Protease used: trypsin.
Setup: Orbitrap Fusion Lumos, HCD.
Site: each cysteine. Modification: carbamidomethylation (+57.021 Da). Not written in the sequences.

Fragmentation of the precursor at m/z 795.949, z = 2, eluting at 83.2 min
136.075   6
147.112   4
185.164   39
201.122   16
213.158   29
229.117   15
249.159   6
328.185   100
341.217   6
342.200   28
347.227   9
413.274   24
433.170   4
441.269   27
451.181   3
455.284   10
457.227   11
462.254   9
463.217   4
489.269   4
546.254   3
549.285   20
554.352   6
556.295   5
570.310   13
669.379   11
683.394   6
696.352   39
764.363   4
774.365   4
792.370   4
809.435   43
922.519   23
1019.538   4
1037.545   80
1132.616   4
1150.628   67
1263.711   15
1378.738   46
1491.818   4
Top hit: VLDIIDILFSDTVK
Assignment confidence: 99%
Formula: C74H123N15O23
Calculated mass: 1589.8916 Da
Intensity explained: 92%
Bond coverage: 12 of 13
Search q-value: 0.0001
Order not shown by the fragments: T12-V13
Fragment assignments: 147.112: y1 +K; 347.227: y3 +TV; 462.254: y4 +D; 549.285: y5 +S; 696.352: y6 +F; 809.435: y7 +L; 922.519: y8 +I; 1037.545: y9 +D; 1150.628: y10 +I; 1263.711: y11 +I; 1378.738: y12 +D; 1491.818: y13 +L; 213.158: b2 +VL; 328.185: b3 +D; 441.269: b4 +I; 554.352: b5 +I; 669.379: b6 +D; 1019.538: y9-H2O; 1132.616: y10-H2O; 185.164: a2; 413.274: a4; 201.122: internal-TV; 229.117: internal-LD; 342.200: internal-LDI; 451.181: internal-FSDT; 455.284: internal-LDII; 457.227: internal-DIID; 463.217: internal-LFSD; 489.269: internal-DILF